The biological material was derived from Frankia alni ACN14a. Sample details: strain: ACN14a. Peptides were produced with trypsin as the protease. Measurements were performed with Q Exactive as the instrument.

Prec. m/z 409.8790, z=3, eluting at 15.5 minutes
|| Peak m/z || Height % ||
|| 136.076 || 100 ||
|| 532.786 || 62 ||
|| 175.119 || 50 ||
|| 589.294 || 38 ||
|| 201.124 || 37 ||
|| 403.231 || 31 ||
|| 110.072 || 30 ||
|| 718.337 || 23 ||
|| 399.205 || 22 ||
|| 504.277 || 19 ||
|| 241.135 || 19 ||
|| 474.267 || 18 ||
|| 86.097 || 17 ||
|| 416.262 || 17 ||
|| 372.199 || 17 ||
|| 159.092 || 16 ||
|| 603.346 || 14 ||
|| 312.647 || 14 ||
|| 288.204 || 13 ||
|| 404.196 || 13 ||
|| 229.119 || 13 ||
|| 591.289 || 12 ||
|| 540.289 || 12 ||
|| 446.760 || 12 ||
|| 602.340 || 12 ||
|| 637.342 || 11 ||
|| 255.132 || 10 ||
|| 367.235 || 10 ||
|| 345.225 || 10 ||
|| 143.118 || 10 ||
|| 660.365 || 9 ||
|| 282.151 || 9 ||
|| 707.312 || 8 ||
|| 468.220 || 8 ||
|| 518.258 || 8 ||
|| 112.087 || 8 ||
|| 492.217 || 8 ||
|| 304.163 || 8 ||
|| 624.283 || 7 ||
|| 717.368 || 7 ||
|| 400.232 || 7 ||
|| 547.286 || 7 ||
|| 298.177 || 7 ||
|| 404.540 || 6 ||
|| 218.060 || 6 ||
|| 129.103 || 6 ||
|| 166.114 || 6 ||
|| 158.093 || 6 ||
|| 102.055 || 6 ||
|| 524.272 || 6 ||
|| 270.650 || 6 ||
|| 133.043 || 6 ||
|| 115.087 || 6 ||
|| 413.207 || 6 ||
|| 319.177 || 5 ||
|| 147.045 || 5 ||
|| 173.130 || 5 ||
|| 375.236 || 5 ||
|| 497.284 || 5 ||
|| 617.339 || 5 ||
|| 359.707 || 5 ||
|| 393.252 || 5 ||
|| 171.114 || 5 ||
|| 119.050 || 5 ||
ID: YGDRVPHVER (confidence 99%)
PTMs: none
Elemental formula: C53H82N18O16
Calculated mass: 1226.6156 Da
Mass error: -0.4 ppm
Cleavages seen: 9 of 9
Protein: Amidohydrolase-related domain-containing protein (FRAAL3096, Q0RL65)
Residues: 33-42
Neutral mass: 1226.615 Da
Stretches of unproven order: none
What each peak is: imm(E) at 102.055 | imm(H) at 110.072 | imm(R-NH3) at 112.087 | imm(Y) at 136.076 | y1-NH3 at 158.093 | y1 at 175.119 | VE-CO internal at 201.124 | VE internal at 229.119 | y4++ at 270.650 | y7+++ at 298.177 | y2 at 304.163 | y5++ at 319.177 | y6-H2O++ at 359.707 | y3 at 403.231 | b7++ at 413.207 | y7++ at 446.760 | b4 at 492.217 | y8++ at 504.277 | b9-H2O++ at 518.258 | y9-NH3++ at 524.272 | y9++ at 532.786 | y4 at 540.289 | b5 at 591.289 | y5 at 637.342